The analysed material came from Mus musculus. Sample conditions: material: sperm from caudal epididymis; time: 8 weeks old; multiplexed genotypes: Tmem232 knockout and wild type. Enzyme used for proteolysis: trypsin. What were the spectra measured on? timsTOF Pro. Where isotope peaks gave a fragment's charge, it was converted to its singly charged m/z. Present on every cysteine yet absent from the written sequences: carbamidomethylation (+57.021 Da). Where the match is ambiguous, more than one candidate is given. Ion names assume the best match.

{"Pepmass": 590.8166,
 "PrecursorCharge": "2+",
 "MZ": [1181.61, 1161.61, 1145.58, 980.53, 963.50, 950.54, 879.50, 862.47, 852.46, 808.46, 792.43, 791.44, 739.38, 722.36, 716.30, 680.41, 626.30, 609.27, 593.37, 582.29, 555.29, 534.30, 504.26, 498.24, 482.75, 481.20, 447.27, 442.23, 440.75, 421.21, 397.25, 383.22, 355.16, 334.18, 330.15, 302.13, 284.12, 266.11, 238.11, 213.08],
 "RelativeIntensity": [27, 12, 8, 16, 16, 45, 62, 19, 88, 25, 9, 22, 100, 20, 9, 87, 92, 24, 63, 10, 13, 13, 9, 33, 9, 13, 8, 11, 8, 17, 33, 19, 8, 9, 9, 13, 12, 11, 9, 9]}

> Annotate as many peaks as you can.
y3 +HLK (397.25), y5 +PV (593.37), y6 +S (680.41), y7 +Q (808.46), y8 +A (879.50), y9 +A (950.54), b3 +ETA (302.13), y7-NH3 (791.44), y8-NH3 (862.47), b2-H2O (213.08), b3-H2O (284.12), b4-H2O (355.16), precursor-NH3²⁺ (582.29), int SPVH (421.21), int PVHL (447.27)

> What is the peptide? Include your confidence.
ETAAQSPVHLK
Match probability: 99%

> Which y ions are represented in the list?
y3, y5, y6, y7, y8 and y9.

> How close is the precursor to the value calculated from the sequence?
A theoretical m/z of 590.8197 puts the error at -5.2 ppm.

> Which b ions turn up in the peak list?
b3.